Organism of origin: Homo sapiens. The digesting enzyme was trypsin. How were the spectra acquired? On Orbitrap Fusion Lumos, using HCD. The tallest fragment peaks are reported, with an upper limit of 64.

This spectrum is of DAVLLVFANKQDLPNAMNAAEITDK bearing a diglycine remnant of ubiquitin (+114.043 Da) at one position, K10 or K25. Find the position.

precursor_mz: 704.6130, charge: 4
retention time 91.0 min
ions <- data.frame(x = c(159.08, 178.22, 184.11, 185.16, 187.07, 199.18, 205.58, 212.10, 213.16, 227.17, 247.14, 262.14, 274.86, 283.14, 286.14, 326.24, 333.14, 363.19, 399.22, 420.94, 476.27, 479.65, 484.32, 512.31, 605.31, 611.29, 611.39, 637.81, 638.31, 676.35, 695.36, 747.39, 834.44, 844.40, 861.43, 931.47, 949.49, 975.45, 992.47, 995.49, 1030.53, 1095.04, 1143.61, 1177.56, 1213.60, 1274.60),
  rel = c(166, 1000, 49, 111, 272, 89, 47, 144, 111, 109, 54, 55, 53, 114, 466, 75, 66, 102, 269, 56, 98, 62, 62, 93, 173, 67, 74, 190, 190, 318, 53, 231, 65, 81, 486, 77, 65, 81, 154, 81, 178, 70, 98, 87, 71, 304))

y6 at 676.35, y7 at 747.39 and y12 at 1274.60 can be matched with the modification on K10, but not with it on K25. The site is K10, that is, DAVLLVFANK(gg)QDLPNAMNAAEITDK.

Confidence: firm
Annotation:
- a2, 159.08
- int PN-CO, 184.11
- int VL-CO, 185.16
- b2, 187.07
- int LL-CO, 199.18
- int PN, 212.10
- int VL, 213.16
- int LL, 227.17
- int VF, 247.14
- y2, 262.14
- int PNA, 283.14
- b3, 286.14
- int VLL, 326.24
- y3, 363.19
- b4, 399.22
- y4, 476.27
- b5, 512.31
- y5, 605.31
- y12++, 637.81
- y12++ 13C, 638.31
- y6, 676.35
- y7, 747.39
- y8-NH3, 844.40
- y8, 861.43
- y9-NH3, 975.45
- y9, 992.47
- y11, 1177.56
- y12, 1274.60